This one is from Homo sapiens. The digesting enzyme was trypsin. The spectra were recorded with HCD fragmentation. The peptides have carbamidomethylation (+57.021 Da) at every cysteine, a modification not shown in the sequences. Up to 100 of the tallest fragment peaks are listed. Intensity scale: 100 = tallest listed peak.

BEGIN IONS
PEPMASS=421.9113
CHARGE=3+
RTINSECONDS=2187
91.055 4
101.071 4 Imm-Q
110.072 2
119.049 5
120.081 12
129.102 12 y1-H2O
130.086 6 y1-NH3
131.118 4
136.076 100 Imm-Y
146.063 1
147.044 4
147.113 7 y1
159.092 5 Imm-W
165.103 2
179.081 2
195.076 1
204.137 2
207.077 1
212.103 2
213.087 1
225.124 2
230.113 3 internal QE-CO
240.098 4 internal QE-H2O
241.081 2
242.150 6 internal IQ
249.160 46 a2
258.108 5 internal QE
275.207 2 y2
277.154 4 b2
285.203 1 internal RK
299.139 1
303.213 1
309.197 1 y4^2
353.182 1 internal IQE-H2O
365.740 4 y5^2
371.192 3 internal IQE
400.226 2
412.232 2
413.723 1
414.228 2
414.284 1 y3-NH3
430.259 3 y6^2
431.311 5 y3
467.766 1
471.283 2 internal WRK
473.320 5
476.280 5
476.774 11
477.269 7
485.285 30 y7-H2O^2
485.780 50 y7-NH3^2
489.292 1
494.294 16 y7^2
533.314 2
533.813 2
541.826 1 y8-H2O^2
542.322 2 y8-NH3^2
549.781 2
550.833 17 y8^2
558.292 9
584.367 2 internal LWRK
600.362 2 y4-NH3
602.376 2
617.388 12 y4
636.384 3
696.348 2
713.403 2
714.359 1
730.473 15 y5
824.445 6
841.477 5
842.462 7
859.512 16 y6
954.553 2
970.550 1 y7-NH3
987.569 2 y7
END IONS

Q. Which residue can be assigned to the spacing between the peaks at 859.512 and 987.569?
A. A difference of 128.057 is observed; it matches glutamine (Q), residue mass 128.059.

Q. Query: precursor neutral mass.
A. It is 1262.712 Da, since (m/z − 1.00728) × 3 gives that value.

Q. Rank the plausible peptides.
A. YIQELWRKK, probability 0.99

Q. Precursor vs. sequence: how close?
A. Theoretical m/z 421.9118; mass error -1.2 ppm.

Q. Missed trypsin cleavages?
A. 2 altogether: after R7 and K8.